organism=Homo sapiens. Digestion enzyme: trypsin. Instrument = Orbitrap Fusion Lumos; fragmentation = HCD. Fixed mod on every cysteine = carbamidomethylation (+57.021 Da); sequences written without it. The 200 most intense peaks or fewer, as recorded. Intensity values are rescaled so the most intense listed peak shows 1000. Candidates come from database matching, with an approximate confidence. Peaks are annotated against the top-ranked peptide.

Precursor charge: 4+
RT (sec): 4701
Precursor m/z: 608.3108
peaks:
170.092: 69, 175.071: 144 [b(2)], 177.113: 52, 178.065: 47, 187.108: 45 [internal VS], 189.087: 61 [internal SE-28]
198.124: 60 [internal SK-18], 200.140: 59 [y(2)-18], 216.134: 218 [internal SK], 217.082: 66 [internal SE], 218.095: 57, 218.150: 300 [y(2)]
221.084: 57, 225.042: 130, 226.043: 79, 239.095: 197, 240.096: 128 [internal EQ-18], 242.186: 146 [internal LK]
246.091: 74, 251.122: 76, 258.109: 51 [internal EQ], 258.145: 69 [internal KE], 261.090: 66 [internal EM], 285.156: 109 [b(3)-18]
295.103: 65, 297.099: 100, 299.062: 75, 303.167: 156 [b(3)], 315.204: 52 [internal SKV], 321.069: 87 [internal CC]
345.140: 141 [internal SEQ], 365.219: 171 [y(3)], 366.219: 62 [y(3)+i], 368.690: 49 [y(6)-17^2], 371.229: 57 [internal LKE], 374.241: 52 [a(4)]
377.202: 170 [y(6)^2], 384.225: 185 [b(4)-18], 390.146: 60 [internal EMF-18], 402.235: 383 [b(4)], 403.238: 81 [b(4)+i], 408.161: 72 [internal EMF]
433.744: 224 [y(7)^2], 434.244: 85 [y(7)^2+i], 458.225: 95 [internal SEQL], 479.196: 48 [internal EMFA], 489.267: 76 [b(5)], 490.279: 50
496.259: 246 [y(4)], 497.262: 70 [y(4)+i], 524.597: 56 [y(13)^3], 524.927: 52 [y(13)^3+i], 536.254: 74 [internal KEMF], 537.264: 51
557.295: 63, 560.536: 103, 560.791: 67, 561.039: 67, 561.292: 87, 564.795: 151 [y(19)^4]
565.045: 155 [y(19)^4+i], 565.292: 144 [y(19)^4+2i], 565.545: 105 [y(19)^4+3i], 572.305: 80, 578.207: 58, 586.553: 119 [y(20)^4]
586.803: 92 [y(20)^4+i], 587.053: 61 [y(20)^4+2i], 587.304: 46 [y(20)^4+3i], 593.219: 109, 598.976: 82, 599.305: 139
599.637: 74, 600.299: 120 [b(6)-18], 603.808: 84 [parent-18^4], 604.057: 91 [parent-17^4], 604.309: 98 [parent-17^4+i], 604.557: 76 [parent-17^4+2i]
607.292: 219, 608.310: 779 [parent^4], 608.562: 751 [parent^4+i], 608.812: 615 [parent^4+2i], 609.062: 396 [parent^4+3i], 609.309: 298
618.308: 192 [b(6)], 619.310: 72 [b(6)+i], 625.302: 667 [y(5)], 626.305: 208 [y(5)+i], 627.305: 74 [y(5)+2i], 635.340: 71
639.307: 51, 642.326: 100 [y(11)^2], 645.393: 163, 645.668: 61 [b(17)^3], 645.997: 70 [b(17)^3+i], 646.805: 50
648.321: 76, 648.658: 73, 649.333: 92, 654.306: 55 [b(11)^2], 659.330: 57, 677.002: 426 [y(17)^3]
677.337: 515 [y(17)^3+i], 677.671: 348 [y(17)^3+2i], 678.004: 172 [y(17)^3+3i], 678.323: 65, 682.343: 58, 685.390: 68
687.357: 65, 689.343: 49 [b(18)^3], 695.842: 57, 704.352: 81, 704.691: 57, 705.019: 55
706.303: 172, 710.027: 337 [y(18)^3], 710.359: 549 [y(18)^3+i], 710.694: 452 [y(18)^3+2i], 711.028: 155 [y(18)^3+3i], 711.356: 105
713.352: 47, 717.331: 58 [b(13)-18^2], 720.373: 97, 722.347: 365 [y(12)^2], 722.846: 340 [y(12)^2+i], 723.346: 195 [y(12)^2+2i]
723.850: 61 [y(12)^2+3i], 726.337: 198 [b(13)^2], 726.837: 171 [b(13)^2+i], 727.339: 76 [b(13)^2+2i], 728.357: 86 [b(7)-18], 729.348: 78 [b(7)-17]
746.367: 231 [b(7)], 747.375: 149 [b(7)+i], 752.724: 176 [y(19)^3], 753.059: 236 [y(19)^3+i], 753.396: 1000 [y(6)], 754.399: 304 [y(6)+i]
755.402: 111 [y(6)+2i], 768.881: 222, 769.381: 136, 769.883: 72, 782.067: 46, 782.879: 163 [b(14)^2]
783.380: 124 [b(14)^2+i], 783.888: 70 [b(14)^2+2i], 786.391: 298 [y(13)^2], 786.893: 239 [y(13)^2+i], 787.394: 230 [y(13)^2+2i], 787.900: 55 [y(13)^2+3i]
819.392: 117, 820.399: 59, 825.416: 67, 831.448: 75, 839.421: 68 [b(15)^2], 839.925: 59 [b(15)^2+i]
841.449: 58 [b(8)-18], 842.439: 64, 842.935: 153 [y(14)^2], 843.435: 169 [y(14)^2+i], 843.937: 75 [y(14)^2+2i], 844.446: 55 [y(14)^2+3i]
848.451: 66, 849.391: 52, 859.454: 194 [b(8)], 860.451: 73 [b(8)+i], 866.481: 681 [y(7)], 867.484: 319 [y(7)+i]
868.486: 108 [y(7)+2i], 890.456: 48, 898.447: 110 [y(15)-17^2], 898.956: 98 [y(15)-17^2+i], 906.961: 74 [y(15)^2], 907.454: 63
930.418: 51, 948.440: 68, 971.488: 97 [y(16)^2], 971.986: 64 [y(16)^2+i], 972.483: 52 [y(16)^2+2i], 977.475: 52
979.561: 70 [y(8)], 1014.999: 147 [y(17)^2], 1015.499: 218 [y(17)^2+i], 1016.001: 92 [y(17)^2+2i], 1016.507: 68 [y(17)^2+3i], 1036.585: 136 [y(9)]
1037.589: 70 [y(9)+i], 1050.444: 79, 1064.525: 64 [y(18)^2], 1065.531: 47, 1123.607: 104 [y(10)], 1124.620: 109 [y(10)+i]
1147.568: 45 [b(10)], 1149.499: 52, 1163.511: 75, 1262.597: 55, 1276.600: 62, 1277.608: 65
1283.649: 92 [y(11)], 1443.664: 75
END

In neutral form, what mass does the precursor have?
The calculation (m/z − 1.00728) × 4 returns 2429.214 Da.

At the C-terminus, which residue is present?
Lysine, K.

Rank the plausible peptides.
SSKVSEQLKCCSGILKEMFAK (confidence 0.99)